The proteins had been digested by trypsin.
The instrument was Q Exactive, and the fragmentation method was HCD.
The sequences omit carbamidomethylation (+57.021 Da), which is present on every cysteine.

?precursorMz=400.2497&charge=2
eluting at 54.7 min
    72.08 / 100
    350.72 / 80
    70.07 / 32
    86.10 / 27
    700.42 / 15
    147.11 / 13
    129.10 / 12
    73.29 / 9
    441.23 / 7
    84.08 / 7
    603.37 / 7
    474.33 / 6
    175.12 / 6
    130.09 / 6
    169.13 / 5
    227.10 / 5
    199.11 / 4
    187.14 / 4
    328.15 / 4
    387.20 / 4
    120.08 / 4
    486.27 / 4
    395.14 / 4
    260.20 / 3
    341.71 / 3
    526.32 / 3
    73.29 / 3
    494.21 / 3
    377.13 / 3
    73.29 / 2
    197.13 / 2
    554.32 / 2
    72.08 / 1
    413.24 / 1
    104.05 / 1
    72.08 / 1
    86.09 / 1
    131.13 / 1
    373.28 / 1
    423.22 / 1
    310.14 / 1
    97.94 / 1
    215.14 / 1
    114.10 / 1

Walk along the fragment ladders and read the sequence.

The precursor ion (m/z 400.2497, charge 2+) has a neutral mass of 798.485 Da.

Take water plus a proton (19.018) as the start and read the y series from the C-terminus:
y1 147.11: +128.09 = K
y2 260.20: +113.09 = L/I
y3 373.28: +113.08 = L/I
y4 474.33: +101.05 = T
y5 603.37: +129.04 = E
y6 700.42: +97.05 = P
MH+ - last y ion: 99.07 = V

We match the spectrum to VPETLLK, calculated mass 798.485 Da. These steps cannot tell L from I.

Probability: 0.99
Assignments: [(147.11, "y1"), (260.20, "y2"), (373.28, "y3"), (474.33, "y4"), (603.37, "y5"), (700.42, "y6"), (350.72, "y6 2+"), (197.13, "b2"), (129.10, "y1-H2O"), (130.09, "y1-NH3"), (341.71, "y6-H2O 2+"), (169.13, "a2"), (187.14, "internal TL-CO"), (199.11, "internal PE-CO"), (215.14, "internal TL"), (227.10, "internal PE"), (310.14, "internal PET-H2O"), (328.15, "internal PET"), (441.23, "internal PETL"), (554.32, "internal PETLL"), (70.07, "immonium P"), (72.08, "immonium V"), (84.08, "immonium K-NH3"), (86.10, "immonium L/I")]